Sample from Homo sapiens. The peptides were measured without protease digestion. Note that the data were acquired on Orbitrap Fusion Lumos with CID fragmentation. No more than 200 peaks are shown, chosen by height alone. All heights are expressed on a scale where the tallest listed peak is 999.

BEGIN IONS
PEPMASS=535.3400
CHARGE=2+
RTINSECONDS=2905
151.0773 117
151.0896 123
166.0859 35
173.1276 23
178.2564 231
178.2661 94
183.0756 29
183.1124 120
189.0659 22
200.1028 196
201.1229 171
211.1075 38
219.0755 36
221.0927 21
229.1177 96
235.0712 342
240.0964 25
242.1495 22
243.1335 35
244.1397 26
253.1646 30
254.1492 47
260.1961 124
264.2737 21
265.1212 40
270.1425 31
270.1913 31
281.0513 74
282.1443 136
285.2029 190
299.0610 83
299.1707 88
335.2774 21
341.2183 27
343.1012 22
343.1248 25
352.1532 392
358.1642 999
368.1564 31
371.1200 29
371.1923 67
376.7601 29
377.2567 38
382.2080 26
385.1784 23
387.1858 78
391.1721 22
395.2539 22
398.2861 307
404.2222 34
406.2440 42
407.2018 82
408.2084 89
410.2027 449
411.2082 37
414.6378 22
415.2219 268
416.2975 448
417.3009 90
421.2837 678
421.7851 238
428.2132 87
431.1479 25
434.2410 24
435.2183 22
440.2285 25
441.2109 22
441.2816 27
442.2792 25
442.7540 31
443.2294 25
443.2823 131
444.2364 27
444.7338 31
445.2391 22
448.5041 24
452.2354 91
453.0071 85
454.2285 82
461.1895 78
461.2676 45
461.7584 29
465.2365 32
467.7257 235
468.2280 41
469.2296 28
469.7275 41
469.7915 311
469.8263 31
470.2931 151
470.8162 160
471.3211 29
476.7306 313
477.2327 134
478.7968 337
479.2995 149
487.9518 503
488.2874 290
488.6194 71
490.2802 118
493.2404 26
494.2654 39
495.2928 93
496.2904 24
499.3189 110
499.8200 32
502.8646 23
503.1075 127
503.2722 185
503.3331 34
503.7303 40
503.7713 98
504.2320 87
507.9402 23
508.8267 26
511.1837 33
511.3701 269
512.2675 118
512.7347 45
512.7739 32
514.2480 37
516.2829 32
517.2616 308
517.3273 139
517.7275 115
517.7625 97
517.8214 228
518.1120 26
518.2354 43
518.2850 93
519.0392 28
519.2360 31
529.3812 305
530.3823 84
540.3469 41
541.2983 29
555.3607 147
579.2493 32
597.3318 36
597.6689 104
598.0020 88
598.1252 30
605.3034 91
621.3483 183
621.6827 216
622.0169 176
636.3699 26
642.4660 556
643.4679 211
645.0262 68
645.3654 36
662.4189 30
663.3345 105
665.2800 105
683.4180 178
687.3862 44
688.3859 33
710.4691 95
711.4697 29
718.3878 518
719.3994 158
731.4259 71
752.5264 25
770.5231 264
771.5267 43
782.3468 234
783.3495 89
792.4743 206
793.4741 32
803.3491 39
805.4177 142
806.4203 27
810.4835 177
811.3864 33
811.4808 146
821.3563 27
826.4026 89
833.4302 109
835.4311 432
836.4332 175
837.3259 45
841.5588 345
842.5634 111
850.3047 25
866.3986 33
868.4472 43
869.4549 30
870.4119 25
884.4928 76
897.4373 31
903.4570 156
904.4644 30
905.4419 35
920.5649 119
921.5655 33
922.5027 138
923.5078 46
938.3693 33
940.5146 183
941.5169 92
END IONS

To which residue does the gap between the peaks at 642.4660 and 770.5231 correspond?
Measured gap 128.0571 versus residue mass 128.0586: a match to glutamine (Q).

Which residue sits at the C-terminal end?
L/I = leucine or isoleucine.

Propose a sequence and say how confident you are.
EVAQIIRKL
Reliability: firm, 99%
Other candidates: -

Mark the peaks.
201.12 a2; 211.11 b2-H2O; 229.12 b2; 260.20 y2; 282.14 b3-H2O; 299.17 int. VAQ; 398.29 y3-H2O; 410.20 b4-H2O; 411.21 b4-H2O iso1; 416.30 y3; 417.30 y3 iso1; 421.28 y7(2+); 421.79 y7(2+) iso1; 428.21 b4; 469.79 b8(2+); 470.29 b8(2+) iso1; 470.82 y8(2+); 471.32 y8(2+) iso1; 511.37 y4-H2O; 529.38 y4; 530.38 y4 iso1; 541.30 b5; 636.37 b6-H2O; 642.47 y5; 643.47 y5 iso1; 770.52 y6; 771.53 y6 iso1; 792.47 b7-H2O; 793.47 b7-H2O iso1; 810.48 b7; 811.48 b7 iso1; 841.56 y7; 842.56 y7 iso1; 920.56 b8-H2O; 921.57 b8-H2O iso1
Probably mixed in: KALQVM(ox)TDF/2 at m/z 534.77, with 166.09 y1; 441.28 b4; 540.35 b5; 687.39 b6; 903.46 b8